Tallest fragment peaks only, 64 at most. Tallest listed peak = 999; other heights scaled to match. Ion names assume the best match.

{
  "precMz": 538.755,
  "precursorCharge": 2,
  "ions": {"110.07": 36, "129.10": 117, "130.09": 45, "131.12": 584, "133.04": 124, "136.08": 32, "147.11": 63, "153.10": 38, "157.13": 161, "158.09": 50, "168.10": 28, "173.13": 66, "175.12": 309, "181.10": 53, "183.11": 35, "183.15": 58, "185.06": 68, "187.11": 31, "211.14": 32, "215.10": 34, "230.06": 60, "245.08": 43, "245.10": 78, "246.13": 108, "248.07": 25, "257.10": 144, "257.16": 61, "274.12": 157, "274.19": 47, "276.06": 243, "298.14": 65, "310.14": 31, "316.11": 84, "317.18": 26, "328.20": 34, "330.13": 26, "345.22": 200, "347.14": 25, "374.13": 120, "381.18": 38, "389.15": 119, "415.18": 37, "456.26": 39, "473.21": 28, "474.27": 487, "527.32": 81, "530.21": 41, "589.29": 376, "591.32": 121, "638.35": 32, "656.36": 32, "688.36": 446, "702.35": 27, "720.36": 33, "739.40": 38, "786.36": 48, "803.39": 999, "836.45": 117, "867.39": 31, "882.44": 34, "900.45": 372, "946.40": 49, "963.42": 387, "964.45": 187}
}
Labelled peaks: imm C(cam) (133.04), y1-17 (158.09), y1 (175.12), DV-28 internal (187.11), DV internal (215.10), DE internal (245.08), a2 (246.13), C(+57.02)D-28 internal (248.07), y2-17 (257.16), b2 (274.12), y2 (274.19), C(+57.02)D internal (276.06), DEA internal (316.11), y3-17 (328.20), DVD internal (330.13), y3 (345.22), b3 (389.15), VDEA internal (415.18), y4-18 (456.26), y8-18^2 (473.21), y4 (474.27), y5 (589.29), y6 (688.36), y7-17 (786.36), y7 (803.39), y8-17 (946.40), y8 (963.42)
Proposed peptides:
1. LC(+57.02)DVDEAVR: 99%
Chemical formula: C43H73N13O17S
Share of listed intensity explained: 59%
Bonds covered: 8 of 8
Observed mass: 1075.495 Da
Residues whose order the peaks leave open: none

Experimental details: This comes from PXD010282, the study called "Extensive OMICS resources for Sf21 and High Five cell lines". Organisms in this study: Spodoptera frugiperda and Trichoplusia ni. Sample conditions: strain: Sf21; material: cells; extract: tryptic peptides, high pH reversed-phase prefractionated; method: MaxQuant Andromeda peak list, HCD FTMS. Digest: trypsin. Peaks come from MaxQuant's processed lists, in which most multiply charged fragments are given as 1+.